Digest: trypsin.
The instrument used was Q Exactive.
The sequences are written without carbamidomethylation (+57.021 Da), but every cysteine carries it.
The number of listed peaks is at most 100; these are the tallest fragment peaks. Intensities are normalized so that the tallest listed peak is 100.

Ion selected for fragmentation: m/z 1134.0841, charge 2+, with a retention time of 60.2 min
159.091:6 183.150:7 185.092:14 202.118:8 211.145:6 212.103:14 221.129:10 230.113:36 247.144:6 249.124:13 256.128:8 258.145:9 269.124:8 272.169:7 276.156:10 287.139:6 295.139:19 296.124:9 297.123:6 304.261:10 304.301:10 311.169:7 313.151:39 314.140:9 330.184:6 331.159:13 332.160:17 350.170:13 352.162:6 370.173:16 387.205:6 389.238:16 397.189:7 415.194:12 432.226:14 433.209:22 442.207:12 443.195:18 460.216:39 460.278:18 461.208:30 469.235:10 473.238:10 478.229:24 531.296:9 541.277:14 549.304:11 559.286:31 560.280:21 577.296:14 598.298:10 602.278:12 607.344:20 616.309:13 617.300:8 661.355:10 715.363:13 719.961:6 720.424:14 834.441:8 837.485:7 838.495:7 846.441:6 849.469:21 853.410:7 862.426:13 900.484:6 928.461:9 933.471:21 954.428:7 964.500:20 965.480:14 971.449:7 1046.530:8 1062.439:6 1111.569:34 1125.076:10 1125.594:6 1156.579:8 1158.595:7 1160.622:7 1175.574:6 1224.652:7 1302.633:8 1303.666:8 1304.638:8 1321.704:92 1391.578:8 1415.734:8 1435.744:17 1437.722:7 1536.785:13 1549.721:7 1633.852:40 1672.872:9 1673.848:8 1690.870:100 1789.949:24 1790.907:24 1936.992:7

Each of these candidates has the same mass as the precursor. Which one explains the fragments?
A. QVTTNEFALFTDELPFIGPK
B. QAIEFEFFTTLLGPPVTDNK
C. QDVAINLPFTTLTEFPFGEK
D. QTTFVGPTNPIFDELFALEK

D
Compare the matched b and y ions: 0 for A, 1 for B, 4 for C and 23 for D.

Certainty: confident
What each peak is: 183.15 [int. PI-CO] | 202.12 [a2] | 211.15 [int. PI] | 212.10 [b2-H2O] | 221.13 [int. TF-CO] | 230.11 [b2] | 247.14 [int. FV] | 249.12 [int. TF] | 256.13 [int. GPT] | 258.15 [y2-H2O] | 276.16 [y2] | 313.15 [b3-H2O] | 314.14 [b3-NH3] | 331.16 [b3] | 332.16 [int. TTF-H2O] | 350.17 [int. TTF] | 370.17 [int. GPTN] | 389.24 [y3] | 460.22 [b4-H2O] | 460.28 [y4] | 461.21 [b4-NH3] | 473.24 [int. PIFD] | 478.23 [b4] | 549.30 [a5] | 559.29 [b5-H2O] | 560.28 [b5-NH3] | 577.30 [b5] | 602.28 [int. PIFDE] | 607.34 [y5] | 616.31 [b6-H2O] | 617.30 [b6-NH3] | 661.36 [y11^2] | 715.36 [int. PIFDEL] | 720.42 [y6] | 849.47 [y7] | 928.46 [b9-H2O] | 964.50 [y8] | 1111.57 [y9] | 1125.08 [p-H2O^2] | 1156.58 [b11] | 1224.65 [y10] | 1303.67 [b12] | 1321.70 [y11] | 1435.74 [y12] | 1536.79 [y13] | 1633.85 [y14] | 1672.87 [y15-H2O] | 1673.85 [y15-NH3] | 1690.87 [y15] | 1789.95 [y16] | 1936.99 [y17]